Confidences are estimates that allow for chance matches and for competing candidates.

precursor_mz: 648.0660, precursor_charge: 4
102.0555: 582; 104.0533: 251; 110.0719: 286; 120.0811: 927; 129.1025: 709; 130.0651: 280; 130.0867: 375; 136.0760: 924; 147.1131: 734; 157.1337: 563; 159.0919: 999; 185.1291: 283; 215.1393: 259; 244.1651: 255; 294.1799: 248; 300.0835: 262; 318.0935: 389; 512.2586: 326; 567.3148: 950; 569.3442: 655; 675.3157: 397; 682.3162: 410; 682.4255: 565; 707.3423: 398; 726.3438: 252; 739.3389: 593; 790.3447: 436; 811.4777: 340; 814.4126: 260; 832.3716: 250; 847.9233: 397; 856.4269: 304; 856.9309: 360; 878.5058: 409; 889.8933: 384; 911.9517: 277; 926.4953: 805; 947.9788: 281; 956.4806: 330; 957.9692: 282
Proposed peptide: ALRVELEDWNGRTSTADYAM(ox)FK
Confidence in the match: 99%
Modifications: oxidation on M20; Elemental formula: C113H173N31O37S; Cleavages seen: 13 of 21; Species: Homo sapiens; Observed mass: 2588.235 Da; Stretches of unproven order: A1-L2, R3-E5, G11-S14, T15-A16, A19-M20
Fragment matches:
102.0555: 582 = immonium E; 104.0533: 251 = immonium M; 110.0719: 286 = unknown; 120.0811: 927 = immonium F; 129.1025: 709 = y1-H2O; 130.0651: 280 = unknown; 130.0867: 375 = y1-NH3; 136.0760: 924 = immonium Y; 147.1131: 734 = y1; 157.1337: 563 = a2; 159.0919: 999 = immonium W; 185.1291: 283 = b2; 215.1393: 259 = unknown; 244.1651: 255 = unknown; 294.1799: 248 = y2; 300.0835: 262 = unknown; 318.0935: 389 = unknown; 512.2586: 326 = y4; 567.3148: 950 = unknown; 569.3442: 655 = b5; 675.3157: 397 = y5; 682.3162: 410 = y12++; 682.4255: 565 = b6; 707.3423: 398 = y13-CH4SO++; 726.3438: 252 = y6-CH4SO; 739.3389: 593 = y13++; 790.3447: 436 = y6; 811.4777: 340 = b7; 814.4126: 260 = b14++; 832.3716: 250 = y14++; 847.9233: 397 = unknown; 856.4269: 304 = b15-NH3++; 856.9309: 360 = b15-NH3++ isotope; 878.5058: 409 = unknown; 889.8933: 384 = y15++; 911.9517: 277 = unknown; 926.4953: 805 = b8; 947.9788: 281 = unknown; 956.4806: 330 = unknown; 957.9692: 282 = b17++

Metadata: Source organism: Homo sapiens. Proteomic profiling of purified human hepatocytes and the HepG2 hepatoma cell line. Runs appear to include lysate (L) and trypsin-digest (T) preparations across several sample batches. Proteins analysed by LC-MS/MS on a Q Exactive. Experimental condition: method: Q Exactive, LC-MS/MS. Ion dissociation was performed by HCD.